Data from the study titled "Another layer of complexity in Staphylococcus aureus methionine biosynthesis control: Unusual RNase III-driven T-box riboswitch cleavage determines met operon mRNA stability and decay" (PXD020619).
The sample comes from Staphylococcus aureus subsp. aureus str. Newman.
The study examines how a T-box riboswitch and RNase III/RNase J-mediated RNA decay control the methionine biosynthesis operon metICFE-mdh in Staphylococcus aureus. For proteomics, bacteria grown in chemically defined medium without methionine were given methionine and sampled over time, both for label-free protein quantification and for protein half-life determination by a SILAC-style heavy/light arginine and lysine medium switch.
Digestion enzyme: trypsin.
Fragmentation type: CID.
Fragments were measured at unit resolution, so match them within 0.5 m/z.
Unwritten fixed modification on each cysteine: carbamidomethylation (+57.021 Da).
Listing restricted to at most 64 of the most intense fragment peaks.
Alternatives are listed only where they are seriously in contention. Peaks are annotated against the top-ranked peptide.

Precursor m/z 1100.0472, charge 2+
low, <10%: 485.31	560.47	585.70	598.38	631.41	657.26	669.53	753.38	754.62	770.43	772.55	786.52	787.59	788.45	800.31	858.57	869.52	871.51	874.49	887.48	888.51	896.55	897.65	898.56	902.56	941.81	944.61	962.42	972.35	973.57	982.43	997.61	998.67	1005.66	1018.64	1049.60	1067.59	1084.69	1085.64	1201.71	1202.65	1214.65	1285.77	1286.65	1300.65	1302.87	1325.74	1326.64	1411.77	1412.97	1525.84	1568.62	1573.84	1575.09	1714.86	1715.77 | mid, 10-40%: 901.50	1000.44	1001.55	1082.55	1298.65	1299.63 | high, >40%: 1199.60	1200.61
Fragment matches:
631.41,y5
874.49,y7
973.57,y8
1199.60,y10
1298.65,y11
788.45,b7
901.50,b8
1000.44,b9
1325.74,b12
1085.64,y9-NH3
657.26,b6-H2O
770.43,b7-H2O
902.56,b8 M+1
1001.55,b9 M+1
1200.61,y10 M+1
1299.63,y11 M+1
Best match: MAEDIDLIVPEVNEPTFTR(+10) (confidence 0.90)
Elemental formula: C90[13C]6H153N19[15N]4O33S
Cleavages seen: 6 of 18
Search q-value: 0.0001
From protein: Aspartate-semialdehyde dehydrogenase (asd, A0A0H3KGC8)
Location: 100-118
Organism: Staphylococcus aureus
Precursor neutral mass: 2198.080 Da
Order not fixed by the main ion series: M1-L7, P10-E11, N13-E14, P15-R19